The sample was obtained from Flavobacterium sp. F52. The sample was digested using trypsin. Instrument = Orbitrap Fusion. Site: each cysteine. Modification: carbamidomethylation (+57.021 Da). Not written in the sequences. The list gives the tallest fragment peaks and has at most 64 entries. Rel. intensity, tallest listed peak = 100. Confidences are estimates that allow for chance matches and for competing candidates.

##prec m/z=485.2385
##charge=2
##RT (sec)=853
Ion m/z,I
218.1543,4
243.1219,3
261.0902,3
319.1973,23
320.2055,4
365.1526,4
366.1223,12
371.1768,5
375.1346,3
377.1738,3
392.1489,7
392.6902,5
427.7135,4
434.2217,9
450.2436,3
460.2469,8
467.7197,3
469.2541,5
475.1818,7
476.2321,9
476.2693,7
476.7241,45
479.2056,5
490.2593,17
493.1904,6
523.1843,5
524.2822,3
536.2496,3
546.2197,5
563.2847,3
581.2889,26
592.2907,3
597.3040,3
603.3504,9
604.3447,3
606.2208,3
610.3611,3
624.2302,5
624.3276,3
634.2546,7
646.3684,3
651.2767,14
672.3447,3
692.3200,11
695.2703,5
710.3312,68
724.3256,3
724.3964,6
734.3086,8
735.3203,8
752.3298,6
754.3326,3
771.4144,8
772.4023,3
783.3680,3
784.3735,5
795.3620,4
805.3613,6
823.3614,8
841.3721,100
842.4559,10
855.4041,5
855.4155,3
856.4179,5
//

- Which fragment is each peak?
  - 319.1973: y3
- 434.2217: y4
- 581.2889: y5
- 710.3312: y6
- 841.3721: y7
- 536.2496: b4
- 651.2767: b5
- 752.3298: b6
- 823.3614: b7
- 563.2847: y5-H2O
- 692.3200: y6-H2O
- 371.1768: b3-H2O
- 634.2546: b5-NH3
- 734.3086: b6-H2O
- 724.3256: a6
- 795.3620: a7
- 476.2321: parent-H2O^2
- 476.7241: parent-NH3^2
- 261.0902: int(ME)
- 493.1904: int(EFDT)
- 523.1843: int(MEFD)

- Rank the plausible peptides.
  KMEFDTAK (99%)